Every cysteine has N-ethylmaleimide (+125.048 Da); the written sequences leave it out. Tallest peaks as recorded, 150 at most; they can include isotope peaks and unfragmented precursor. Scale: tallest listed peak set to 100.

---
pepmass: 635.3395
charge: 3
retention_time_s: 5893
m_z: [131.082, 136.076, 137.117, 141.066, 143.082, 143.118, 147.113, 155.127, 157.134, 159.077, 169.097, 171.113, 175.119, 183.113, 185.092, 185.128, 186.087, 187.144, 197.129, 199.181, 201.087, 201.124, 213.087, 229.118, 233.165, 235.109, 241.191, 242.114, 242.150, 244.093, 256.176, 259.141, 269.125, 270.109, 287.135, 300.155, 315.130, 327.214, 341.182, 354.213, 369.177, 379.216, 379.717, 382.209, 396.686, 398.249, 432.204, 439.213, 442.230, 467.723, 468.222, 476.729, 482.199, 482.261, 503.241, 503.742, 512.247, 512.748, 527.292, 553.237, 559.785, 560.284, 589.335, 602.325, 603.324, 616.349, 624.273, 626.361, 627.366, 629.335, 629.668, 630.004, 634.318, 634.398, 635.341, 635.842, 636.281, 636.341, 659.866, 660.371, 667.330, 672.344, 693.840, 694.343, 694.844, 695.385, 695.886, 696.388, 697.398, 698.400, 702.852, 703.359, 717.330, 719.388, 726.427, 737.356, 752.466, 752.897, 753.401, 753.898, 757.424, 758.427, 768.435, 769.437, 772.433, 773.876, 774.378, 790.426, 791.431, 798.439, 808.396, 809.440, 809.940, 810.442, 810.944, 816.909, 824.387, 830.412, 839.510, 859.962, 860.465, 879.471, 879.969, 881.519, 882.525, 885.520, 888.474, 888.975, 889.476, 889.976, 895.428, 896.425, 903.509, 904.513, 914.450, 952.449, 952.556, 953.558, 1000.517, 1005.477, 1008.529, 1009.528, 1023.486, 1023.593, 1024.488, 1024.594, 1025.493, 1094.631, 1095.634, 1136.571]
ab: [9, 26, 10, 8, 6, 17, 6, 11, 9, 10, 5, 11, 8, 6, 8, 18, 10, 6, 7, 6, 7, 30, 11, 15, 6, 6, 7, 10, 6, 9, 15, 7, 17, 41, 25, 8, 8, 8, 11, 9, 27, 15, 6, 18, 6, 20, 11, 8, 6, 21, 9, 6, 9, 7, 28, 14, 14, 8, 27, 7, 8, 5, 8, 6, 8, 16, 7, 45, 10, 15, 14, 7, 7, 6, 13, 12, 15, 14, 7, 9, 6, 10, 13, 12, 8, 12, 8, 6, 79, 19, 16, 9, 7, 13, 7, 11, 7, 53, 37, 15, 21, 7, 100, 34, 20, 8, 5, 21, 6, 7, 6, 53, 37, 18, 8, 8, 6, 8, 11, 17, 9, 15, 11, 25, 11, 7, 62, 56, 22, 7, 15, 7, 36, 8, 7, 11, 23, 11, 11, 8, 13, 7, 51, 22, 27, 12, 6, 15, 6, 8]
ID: GAGTIDASHAAAIAAVEAATK[Label:13C(6)15N(2)]
Est. probability: 99%
Mods: a heavy SILAC label on K21 | Formula: C74[13C]6H134N22[15N]2O29 | Calculated monoisotopic mass: 1902.9891 Da | Error: +4.0 ppm | Share of listed intensity explained: 67% | Bonds covered: 19 of 20 | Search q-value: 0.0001 | Protein: Pyruvate kinase (Pyk, O62619) | Position in protein: 404-424 | Organism: Drosophila melanogaster | Order not shown by the fragments: G1-A2
Peak identities: y8 at 768.435; y7 at 697.398; y19++ at 888.474; y19++ isotope at 888.975; y16++ at 752.897; y17++ at 809.440; b12 at 1023.486; y6 at 626.361; y16++ isotope at 753.401; y17++ isotope at 809.940; y8 isotope at 769.437; int(ID-CO) at 201.124; b12-H2O++ at 503.241; y5 at 527.292; b12 isotope at 1024.488; y9 at 881.519; b4 at 287.135; y10 at 952.556; y19++ 2nd isotope at 889.476; y11 at 1023.593; b11-H2O++ at 467.723; y4 at 398.249; y7 isotope at 698.400; b5-H2O at 382.209; int(AI) at 185.128; y17++ 2nd isotope at 810.442; y18++ at 859.962; b4-H2O at 269.125; int(AV-CO) at 143.118; y13++ at 616.349; y2 at 256.176; y12 at 1094.631; int(ID) at 229.118; y16++ 2nd isotope at 753.898; parent-H2O+++ at 629.335; y19-H2O++ at 879.471; b12-H2O++ isotope at 503.742; b12++ at 512.247; parent-H2O+++ isotope at 629.668; parent+++ at 635.341; y15++ at 695.385; y11 isotope at 1024.594; b10-H2O++ at 432.204; y9 isotope at 882.525; y10 isotope at 953.558; y1 at 155.127; b11 at 952.449; y19-H2O++ isotope at 879.969; int(AV) at 171.113; y1-H2O at 137.117; int(GT) at 159.077; b3 at 186.087; y6 isotope at 627.366; int(AI-CO) at 157.134; y14++ isotope at 660.371; y18++ isotope at 860.465; b11-H2O++ isotope at 468.222; int(GT-CO) at 131.082; b13-H2O++ at 559.785; b13 at 1136.571; b12-H2O at 1005.477; y17++ 3rd isotope at 810.944; y3 at 327.214; b12++ isotope at 512.748; int(GT-H2O) at 141.066; y15++ isotope at 695.886; int(IDA) at 300.155; y14++ at 659.866; int(EA) at 201.087; y19++ 3rd isotope at 889.976; parent-H2O+++ 2nd isotope at 630.004; a4 at 259.141; b9-H2O++ at 396.686; b11++ at 476.729; int(AAV) at 242.150; b12 2nd isotope at 1025.493; y12 isotope at 1095.634; int(AA) at 143.082; y15++ 2nd isotope at 696.388; b13-H2O++ isotope at 560.284

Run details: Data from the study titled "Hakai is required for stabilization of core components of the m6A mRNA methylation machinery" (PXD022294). Organism: Drosophila melanogaster. Sample details: strain: S2R+; material: cells; silac mix: Hakai knockdown (heavy) vs lacZ control knockdown (light), forward. Protein cleavage by trypsin. Data were collected with HCD fragmentation on Q Exactive Plus.